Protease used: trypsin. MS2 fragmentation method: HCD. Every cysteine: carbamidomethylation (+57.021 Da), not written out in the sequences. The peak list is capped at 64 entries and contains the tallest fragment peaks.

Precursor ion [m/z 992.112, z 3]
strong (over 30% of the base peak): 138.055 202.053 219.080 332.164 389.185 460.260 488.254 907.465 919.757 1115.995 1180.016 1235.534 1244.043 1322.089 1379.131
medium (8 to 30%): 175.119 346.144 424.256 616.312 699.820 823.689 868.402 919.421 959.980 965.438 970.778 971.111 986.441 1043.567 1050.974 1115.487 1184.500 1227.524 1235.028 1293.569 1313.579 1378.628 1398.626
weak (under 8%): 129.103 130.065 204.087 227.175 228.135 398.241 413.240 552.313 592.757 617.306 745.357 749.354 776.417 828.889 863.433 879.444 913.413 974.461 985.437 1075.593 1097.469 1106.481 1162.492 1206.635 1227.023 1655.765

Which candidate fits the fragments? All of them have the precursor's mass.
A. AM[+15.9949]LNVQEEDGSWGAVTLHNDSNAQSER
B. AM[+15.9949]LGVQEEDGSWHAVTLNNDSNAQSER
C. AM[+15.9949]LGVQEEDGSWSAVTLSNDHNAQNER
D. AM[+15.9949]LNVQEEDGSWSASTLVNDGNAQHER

C, that is, AM[+15.9949]LGVQEEDGSWSAVTLSNDHNAQNER.

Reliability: 99%
Peak identities:
m/z 175.119: y1
m/z 617.306: y5
m/z 868.402: y7
m/z 1097.469: y9
m/z 1184.500: y10
m/z 592.757: y10^2+
m/z 1398.626: y12
m/z 699.820: y12^2+
m/z 749.354: y13^2+
m/z 1655.765: y15
m/z 1050.974: y19^2+
m/z 1115.487: y20^2+
m/z 1180.016: y21^2+
m/z 1244.043: y22^2+
m/z 1293.569: y23^2+
m/z 1322.089: y24^2+
m/z 1378.628: y25^2+
m/z 919.421: y25^3+
m/z 219.080: b2
m/z 332.164: b3
m/z 389.185: b4
m/z 488.254: b5
m/z 616.312: b6
m/z 745.357: b7
m/z 1106.481: y20-18^2+
m/z 1235.028: y22-18^2+
m/z 1235.534: y22-17^2+
m/z 1313.579: y24-17^2+
m/z 424.256: b5-64
m/z 552.313: b6-64
m/z 460.260: a5
m/z 970.778: p-64^3+
m/z 986.441: p-17^3+
m/z 228.135: int(VQ)
m/z 398.241: int(LGVQ)
m/z 919.757: y25^3+ M+1
m/z 971.111: p-64^3+ M+1
m/z 1115.995: y20^2+ M+1
m/z 1379.131: y25^2+ M+1